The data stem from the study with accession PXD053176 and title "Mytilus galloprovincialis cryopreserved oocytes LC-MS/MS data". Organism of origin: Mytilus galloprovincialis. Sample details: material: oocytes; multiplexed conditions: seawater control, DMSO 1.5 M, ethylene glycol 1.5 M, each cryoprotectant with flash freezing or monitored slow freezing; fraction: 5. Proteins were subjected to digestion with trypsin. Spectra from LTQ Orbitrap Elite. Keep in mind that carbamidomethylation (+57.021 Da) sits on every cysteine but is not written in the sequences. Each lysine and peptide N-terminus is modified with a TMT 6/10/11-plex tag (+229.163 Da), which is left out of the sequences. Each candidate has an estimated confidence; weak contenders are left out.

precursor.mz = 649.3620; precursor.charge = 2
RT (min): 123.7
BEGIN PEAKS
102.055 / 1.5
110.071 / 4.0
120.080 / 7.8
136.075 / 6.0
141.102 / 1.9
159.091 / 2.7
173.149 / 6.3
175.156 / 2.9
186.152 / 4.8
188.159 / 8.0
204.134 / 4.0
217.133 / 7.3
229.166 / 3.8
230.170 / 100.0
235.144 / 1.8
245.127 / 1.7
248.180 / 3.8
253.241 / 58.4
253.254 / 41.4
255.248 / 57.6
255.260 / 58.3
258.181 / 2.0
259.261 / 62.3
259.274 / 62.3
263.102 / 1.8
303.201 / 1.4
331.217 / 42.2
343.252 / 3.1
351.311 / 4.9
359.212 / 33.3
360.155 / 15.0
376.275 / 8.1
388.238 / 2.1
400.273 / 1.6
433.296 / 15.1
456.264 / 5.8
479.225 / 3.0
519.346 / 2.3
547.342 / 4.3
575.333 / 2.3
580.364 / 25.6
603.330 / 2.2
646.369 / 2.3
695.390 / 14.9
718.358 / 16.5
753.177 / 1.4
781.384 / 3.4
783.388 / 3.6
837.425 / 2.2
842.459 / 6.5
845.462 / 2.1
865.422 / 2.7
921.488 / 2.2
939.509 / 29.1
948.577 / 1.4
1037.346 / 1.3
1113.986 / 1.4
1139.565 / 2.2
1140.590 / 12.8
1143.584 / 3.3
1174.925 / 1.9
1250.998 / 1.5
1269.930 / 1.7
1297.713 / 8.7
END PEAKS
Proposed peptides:
1. EPFDFGK (confidence 99%)
Calculated monoisotopic mass: 1296.7120 Da; Precursor error: -2.0 ppm; Explained intensity: 42%; Protein match: AarF domain-containing kinase (MGAL_10B003257, A0A8B6DIR5); Protein positions: 90-96; Precursor neutral mass: 1296.709 Da; Stretches of unproven order: none
Annotation:
tag ion	230.170
a1	331.217
b1	359.212
y6	939.509
y3	580.364
b4	718.358
y2	433.296
internal-PFD	360.155
y4	695.390
precursor	1297.713
y1	376.275
Imm-F	120.080
y5	842.459
b2	456.264
b5	865.422
a3	575.333
b3	603.330
Imm-E	102.055